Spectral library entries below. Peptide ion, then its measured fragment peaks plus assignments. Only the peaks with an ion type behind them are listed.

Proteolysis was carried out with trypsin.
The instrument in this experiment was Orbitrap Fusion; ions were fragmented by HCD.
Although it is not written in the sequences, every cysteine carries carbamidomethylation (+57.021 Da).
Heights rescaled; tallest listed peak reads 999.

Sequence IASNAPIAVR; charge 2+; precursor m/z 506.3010
    157.134 ... 421 "a2+"
    158.092 ... 24 "y1-NH3+"
    159.076 ... 29 "AS internal"
    175.119 ... 186 "y1+"
    183.149 ... 41 "PI-CO internal"
    185.128 ... 389 "b2+"
    202.082 ... 172 "SN internal"
    211.144 ... 44 "PI internal"
    254.149 ... 25 "b3-H2O+"
    255.108 ... 55 "ASN-H2O internal"
    272.160 ... 43 "b3+"
    273.119 ... 128 "ASN internal"
    274.187 ... 47 "y2+"
    278.184 ... 119 "y5++"
    282.180 ... 18 "API internal"
    313.704 ... 21 "y6++"
    328.196 ... 25 "y3-NH3+"
    344.156 ... 159 "ASNA internal"
    345.224 ... 84 "y3+"
    368.193 ... 30 "b4-H2O+"
    369.176 ... 36 "b4-NH3+"
    386.203 ... 27 "b4+"
    429.246 ... 22 "a5+"
    439.230 ... 28 "b5-H2O+"
    440.213 ... 24 "b5-NH3+"
    440.753 ... 48 "y9-H2O++"
    457.241 ... 33 "b5+"
    458.307 ... 63 "y4+"
    497.296 ... 34 "p-H2O++"
    538.335 ... 36 "y5-NH3+"
    554.297 ... 18 "b6+"
    555.361 ... 999 "y5+"
    626.397 ... 298 "y6+"
    723.410 ... 26 "y7-NH3+"
    740.442 ... 200 "y7+"
    809.460 ... 19 "y8-H2O+"
    810.451 ... 82 "y8-NH3+"
    827.472 ... 890 "y8+"
    881.489 ... 31 "y9-NH3+"
    898.509 ... 376 "y9+"
Confidence: 0.99

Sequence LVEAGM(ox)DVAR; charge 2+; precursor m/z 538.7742
    175.119 ... 79 "y1+"
    185.165 ... 999 "a2+"
    201.124 ... 58 "VE-CO internal"
    213.160 ... 407 "b2+"
    229.118 ... 67 "VE internal"
    246.156 ... 81 "y2+"
    295.140 ... 21 "y5-H2O++"
    300.155 ... 15 "VEA internal"
    300.659 ... 15 "y6-CH4SO++"
    332.658 ... 35 "y6++"
    342.203 ... 85 "b3+"
    345.224 ... 89 "y3+"
    368.177 ... 18 "y7++"
    423.693 ... 56 "y8-H2O++"
    460.253 ... 93 "y4+"
    482.232 ... 18 "y9++"
    543.285 ... 15 "y5-CH4SO+"
    600.309 ... 112 "y6-CH4SO+"
    664.306 ... 208 "y6+"
    671.347 ... 155 "y7-CH4SO+"
    735.345 ... 329 "y7+"
    800.389 ... 450 "y8-CH4SO+"
    846.377 ... 69 "y8-H2O+"
    864.387 ... 692 "y8+"
    899.454 ... 43 "y9-CH4SO+"
    963.459 ... 38 "y9+"
Confidence: 0.99

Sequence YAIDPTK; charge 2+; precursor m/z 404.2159
    129.102 ... 290 "y1-H2O+"
    130.086 ... 126 "y1-NH3+"
    136.076 ... 999 "Imm-Y"
    147.113 ... 223 "y1+"
    207.113 ... 315 "a2+"
    235.107 ... 118 "b2+"
    248.160 ... 75 "y2+"
    327.202 ... 48 "y3-H2O+"
    345.213 ... 429 "y3+"
    460.242 ... 71 "y4+"
    573.324 ... 80 "y5+"
    644.360 ... 141 "y6+"
Confidence: 0.99

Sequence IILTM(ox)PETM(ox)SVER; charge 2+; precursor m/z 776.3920
    175.119 ... 94 "y1+"
    199.180 ... 396 "a2+"
    227.176 ... 329 "b2+"
    340.259 ... 71 "b3+"
    344.163 ... 75 "LTM(ox)-H2O internal"
    362.174 ... 68 "LTM(ox) internal"
    423.297 ... 118 "b4-H2O+"
    441.308 ... 110 "b4+"
    475.258 ... 59 "ILTM(ox) internal"
    482.723 ... 123 "y8++"
    524.244 ... 70 "y9-CH4SO++"
    556.240 ... 66 "y9++"
    556.742 ... 87 "y9++ iso1"
    570.332 ... 51 "b5-H2O+"
    588.348 ... 40 "b5+"
    654.304 ... 52 "y11-H2O++"
    719.857 ... 39 "y12++"
    738.349 ... 38 "y6+"
    744.390 ... 79 "p-CH4SO++"
    744.896 ... 93 "p-CH4SO++ iso1"
    767.887 ... 44 "p-NH3++"
    867.394 ... 45 "y7+"
    900.444 ... 376 "y8-CH4SO+"
    964.439 ... 999 "y8+"
    1047.478 ... 111 "y9-CH4SO+"
    1111.475 ... 85 "y9+"
    1148.526 ... 100 "y10-CH4SO+"
    1212.522 ... 116 "y10+"
    1261.602 ... 43 "y11-CH4SO+"
Confidence: 0.98